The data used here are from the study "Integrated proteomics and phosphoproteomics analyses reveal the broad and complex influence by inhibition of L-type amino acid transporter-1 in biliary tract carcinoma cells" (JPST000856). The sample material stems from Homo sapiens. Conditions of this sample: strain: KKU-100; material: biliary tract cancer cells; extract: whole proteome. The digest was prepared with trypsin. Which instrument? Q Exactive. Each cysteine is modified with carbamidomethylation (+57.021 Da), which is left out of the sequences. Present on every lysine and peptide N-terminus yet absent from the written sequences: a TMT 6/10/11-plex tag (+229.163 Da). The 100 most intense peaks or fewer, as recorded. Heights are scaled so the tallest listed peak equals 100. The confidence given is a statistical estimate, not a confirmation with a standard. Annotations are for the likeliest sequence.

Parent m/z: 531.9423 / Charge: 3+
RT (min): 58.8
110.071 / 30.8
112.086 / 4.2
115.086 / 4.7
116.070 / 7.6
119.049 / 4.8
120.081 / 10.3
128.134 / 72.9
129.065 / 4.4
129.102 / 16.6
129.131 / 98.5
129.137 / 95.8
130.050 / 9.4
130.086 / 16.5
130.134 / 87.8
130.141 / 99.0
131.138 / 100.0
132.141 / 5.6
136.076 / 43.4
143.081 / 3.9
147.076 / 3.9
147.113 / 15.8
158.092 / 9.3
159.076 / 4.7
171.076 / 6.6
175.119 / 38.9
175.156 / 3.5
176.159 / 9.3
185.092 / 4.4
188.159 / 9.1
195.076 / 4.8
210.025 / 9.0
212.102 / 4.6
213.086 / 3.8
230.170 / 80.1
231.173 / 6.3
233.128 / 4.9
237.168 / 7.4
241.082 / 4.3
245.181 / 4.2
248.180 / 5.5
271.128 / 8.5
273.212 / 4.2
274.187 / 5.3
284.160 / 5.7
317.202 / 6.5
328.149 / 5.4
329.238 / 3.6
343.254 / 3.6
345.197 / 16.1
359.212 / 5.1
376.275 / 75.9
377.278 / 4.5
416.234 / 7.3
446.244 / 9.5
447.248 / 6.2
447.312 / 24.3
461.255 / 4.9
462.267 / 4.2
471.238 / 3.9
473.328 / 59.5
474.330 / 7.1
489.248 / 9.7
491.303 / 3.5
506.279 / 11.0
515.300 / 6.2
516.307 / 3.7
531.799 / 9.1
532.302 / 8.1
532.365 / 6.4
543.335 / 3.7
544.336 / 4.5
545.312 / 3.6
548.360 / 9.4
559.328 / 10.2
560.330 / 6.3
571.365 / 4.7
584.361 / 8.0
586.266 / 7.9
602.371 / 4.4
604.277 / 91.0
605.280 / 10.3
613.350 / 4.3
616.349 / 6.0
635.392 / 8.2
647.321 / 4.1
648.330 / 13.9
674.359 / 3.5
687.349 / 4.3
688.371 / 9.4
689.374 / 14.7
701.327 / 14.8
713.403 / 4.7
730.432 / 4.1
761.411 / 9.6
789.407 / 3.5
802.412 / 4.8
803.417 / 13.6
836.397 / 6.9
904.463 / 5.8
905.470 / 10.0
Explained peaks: {"376.28": "y1", "473.33": "y2", "237.17": "y2 2+", "602.37": "y3", "730.43": "y4", "345.20": "b1", "489.25": "b3", "604.28": "b4", "701.33": "b5", "584.36": "y3-H2O", "713.40": "y4-NH3", "471.24": "b3-H2O", "586.27": "b4-H2O", "317.20": "a1", "461.26": "a3", "136.08": "imm Y", "230.17": "tag ion", "128.13": "reporter", "129.13": "reporter", "129.14": "reporter", "130.13": "reporter", "130.14": "reporter", "131.14": "reporter", "132.14": "reporter M+1", "231.17": "tag ion M+1", "377.28": "y1 M+1", "474.33": "y2 M+1", "605.28": "b4 M+1"}
Interpretation: DGSDPYQEPK (99%)
PTMs: only the fixed ones; Calculated monoisotopic mass: 1592.8088 Da; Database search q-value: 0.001; Protein: Ethanolamine-phosphate cytidylyltransferase (PCYT2, Q99447); Residues: 317-326; Species: Homo sapiens; Measured neutral mass: 1592.805 Da; Order not shown by the fragments: G2-S3